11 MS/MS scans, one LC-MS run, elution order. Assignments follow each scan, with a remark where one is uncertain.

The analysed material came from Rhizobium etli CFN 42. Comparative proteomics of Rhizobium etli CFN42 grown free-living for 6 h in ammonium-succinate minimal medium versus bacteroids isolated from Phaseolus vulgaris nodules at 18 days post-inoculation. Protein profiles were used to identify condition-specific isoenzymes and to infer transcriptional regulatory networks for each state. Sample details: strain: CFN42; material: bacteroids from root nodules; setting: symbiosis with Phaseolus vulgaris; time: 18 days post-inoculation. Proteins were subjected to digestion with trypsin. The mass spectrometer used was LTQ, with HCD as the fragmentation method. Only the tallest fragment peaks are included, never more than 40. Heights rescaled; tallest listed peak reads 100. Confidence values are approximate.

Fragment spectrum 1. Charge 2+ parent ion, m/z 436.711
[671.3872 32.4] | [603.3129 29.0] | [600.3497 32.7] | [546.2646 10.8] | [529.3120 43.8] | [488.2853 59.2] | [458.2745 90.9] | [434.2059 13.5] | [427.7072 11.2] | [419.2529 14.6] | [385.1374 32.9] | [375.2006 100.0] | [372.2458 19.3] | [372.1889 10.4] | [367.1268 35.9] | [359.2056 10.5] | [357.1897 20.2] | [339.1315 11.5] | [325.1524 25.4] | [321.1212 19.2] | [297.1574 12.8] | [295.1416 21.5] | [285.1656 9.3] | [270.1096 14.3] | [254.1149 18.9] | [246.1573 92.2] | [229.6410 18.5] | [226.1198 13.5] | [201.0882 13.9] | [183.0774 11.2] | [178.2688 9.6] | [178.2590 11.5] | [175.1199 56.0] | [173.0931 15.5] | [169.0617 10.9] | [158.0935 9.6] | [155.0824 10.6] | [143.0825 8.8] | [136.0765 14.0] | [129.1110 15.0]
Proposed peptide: no peptide assigned

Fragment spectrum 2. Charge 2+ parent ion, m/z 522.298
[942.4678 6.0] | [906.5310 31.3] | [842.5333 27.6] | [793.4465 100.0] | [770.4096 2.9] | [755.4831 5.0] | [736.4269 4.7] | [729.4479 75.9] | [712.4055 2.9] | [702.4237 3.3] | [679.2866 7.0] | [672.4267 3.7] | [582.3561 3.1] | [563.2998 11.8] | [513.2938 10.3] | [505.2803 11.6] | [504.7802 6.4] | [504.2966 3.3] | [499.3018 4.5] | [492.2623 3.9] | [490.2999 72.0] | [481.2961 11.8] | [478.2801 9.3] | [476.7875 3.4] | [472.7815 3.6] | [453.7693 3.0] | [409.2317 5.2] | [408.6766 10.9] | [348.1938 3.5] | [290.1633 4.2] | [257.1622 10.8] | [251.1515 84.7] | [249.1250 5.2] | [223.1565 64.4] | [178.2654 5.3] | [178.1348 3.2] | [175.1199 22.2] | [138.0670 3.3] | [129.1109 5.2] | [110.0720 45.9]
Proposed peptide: unknown

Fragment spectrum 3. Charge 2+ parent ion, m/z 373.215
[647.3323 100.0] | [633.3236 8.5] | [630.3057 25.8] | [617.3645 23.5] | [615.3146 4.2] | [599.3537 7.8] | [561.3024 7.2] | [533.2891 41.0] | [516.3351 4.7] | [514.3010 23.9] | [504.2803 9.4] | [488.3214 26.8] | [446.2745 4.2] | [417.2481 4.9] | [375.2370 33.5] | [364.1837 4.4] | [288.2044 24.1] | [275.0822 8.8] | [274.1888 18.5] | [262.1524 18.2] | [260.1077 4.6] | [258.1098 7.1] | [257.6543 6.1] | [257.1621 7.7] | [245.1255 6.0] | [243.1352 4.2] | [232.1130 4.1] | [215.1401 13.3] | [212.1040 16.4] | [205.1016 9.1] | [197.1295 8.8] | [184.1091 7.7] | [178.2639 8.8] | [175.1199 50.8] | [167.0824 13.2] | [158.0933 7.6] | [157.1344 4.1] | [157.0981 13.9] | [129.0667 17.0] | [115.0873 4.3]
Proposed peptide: GAEILSR, strong
Mods: none | Theoretical neutral mass: 744.4130 Da | Bonds covered: 5 of 6 | Taxon: Rhizobium etli
Annotation: 175.12: y1 | 375.24: y3 | 488.32: y4 | 617.36: y5 | 262.15: y2 | 129.07: b2 | 599.35: y5-H2O | 158.09: y1-NH3 | 258.11: b3 | 245.13: y2-NH3

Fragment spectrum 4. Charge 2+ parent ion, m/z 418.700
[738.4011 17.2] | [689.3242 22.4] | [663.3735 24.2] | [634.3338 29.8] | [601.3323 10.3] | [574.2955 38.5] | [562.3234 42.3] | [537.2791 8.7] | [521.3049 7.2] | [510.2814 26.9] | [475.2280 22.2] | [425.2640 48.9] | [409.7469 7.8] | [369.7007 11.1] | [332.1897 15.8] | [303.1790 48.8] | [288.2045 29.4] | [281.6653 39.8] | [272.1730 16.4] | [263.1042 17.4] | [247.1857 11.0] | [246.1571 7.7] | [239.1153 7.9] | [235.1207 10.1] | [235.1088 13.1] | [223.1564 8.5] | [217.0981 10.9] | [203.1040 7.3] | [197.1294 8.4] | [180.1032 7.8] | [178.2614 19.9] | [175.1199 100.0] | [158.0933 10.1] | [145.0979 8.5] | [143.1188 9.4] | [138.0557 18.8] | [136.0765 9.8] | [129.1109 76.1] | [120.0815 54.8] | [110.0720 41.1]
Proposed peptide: FDVGDQR, strong
Mods: none | Theoretical neutral mass: 835.3824 Da | Bonds covered: 5 of 6 | Taxon: Rhizobium etli
Annotation: 175.12: y1 | 120.08: immonium F | 303.18: y2 | 574.30: y5 | 689.32: y6 | 475.23: y4 | 263.10: b2 | 235.11: a2 | 158.09: y1-NH3

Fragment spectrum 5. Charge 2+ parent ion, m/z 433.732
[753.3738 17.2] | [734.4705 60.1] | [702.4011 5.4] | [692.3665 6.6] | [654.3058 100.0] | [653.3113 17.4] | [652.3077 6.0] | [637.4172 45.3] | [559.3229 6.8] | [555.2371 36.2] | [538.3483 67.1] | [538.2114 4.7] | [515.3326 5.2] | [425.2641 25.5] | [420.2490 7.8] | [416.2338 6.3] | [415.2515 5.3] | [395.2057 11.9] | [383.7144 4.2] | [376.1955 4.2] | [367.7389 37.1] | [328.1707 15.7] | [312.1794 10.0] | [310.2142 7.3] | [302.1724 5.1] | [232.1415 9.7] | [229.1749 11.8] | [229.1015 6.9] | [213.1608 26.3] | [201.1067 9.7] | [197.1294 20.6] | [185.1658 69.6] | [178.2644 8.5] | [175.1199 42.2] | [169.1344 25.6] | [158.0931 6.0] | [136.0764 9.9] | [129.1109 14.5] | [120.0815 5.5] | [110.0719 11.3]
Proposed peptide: LVVC[Carbamidomethyl]GYR, strong
Mods: carbamidomethylation on C4 | Theoretical neutral mass: 865.4480 Da | Bonds covered: 5 of 6 | Taxon: Rhizobium etli
Annotation: 654.31: y5 | 185.17: a2 | 175.12: y1 | 555.24: y4 | 213.16: b2 | 753.37: y6 | 395.21: y3 | 136.08: immonium Y | 158.09: y1-NH3 | 538.21: y4-NH3

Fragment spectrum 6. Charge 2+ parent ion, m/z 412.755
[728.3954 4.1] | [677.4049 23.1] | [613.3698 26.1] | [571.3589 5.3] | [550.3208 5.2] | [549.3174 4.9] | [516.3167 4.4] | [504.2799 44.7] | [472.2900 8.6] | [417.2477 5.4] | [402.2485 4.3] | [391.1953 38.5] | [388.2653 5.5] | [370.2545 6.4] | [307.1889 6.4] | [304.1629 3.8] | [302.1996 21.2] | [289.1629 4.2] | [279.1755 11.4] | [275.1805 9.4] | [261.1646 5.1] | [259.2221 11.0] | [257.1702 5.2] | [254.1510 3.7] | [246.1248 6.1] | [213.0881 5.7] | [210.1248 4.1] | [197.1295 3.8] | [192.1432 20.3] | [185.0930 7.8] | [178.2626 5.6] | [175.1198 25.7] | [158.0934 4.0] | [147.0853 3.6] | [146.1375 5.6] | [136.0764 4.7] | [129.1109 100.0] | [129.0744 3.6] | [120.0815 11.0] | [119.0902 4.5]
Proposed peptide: unknown

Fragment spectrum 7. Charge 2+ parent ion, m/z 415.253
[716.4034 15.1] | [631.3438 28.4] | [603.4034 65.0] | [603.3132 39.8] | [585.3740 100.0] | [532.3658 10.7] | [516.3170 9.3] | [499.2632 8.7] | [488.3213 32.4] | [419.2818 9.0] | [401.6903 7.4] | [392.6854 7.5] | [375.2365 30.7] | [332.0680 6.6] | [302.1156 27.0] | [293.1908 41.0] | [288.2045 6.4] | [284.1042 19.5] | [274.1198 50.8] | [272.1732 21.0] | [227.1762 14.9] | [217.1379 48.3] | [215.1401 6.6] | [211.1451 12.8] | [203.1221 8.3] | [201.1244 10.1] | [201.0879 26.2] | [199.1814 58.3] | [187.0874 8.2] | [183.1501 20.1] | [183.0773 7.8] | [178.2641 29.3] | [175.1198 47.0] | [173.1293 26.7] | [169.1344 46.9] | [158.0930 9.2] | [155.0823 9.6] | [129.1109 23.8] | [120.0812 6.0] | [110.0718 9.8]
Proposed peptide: IMPLVTR, strong
Mods: none | Theoretical neutral mass: 828.4891 Da | Bonds covered: 4 of 6 | Taxon: Rhizobium etli
Annotation: 585.37: y5 | 217.14: a2 | 175.12: y1 | 293.19: y5++ | 488.32: y4 | 375.24: y3 | 158.09: y1-NH3

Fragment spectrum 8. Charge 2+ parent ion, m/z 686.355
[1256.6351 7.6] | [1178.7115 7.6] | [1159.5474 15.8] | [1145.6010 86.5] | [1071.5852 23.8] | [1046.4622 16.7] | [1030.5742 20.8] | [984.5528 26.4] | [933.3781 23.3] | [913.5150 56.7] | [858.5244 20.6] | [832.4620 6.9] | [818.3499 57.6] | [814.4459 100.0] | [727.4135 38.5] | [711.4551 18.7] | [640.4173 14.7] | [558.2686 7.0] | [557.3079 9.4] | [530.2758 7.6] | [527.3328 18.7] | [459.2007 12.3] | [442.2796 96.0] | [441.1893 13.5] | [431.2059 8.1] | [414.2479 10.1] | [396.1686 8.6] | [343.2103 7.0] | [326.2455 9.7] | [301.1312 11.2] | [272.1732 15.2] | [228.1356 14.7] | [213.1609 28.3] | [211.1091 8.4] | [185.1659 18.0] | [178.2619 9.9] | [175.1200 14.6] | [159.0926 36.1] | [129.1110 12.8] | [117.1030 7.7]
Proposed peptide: GGWSAVSGLDPAVR, very strong
Mods: none | Theoretical neutral mass: 1370.6943 Da | Bonds covered: 8 of 13 | Taxon: Rhizobium etli
Annotation: 814.45: y8 | 442.28: y4 | 913.52: y9 | 727.41: y7 | 159.09: immonium W | 984.55: y10 | 1071.59: y11 | 175.12: y1 | 441.19: b5-H2O | 459.20: b5 | 301.13: b3 | 557.31: y5 | 431.21: a5 | 530.28: a6 | 558.27: b6

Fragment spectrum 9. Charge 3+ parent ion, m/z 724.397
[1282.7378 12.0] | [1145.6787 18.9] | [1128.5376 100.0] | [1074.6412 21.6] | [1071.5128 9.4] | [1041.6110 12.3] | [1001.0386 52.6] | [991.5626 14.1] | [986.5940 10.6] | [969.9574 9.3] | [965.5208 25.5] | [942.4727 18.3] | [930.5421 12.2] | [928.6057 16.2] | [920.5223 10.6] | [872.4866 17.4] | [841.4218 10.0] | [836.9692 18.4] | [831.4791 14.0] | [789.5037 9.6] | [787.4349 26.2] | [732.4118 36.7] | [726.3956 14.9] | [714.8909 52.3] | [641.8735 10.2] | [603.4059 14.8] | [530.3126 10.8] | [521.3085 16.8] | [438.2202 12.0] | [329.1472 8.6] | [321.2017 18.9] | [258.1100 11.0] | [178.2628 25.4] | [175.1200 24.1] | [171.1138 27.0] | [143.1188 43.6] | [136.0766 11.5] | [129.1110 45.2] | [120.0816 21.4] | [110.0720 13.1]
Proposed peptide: none found

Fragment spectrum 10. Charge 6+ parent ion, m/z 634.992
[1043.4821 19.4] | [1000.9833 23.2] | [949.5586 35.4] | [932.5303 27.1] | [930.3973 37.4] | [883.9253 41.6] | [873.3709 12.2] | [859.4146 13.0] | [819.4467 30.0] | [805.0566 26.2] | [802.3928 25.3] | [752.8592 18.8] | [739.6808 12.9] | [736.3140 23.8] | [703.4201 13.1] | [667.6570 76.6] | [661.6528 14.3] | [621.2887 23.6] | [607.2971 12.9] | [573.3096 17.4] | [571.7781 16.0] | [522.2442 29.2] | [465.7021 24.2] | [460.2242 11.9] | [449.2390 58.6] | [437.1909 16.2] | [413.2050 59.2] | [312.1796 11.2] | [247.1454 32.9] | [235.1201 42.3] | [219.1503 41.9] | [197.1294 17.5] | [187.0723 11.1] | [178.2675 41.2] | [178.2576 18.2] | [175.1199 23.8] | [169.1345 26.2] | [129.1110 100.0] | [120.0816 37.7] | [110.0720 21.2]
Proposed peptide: no confident match

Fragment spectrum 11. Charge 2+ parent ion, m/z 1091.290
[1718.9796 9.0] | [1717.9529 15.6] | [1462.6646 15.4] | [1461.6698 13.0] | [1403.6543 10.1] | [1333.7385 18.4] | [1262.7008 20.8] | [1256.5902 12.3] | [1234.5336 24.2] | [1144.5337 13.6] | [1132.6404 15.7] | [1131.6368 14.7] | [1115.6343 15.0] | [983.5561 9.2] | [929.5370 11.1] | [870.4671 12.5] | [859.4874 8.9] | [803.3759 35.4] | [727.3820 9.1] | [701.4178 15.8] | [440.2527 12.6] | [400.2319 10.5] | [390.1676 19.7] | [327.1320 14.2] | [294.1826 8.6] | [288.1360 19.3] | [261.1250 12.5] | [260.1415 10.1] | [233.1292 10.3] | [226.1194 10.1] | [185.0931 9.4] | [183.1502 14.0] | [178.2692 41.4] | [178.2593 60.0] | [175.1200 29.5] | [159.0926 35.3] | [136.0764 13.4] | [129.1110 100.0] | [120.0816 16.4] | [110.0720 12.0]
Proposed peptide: no confident match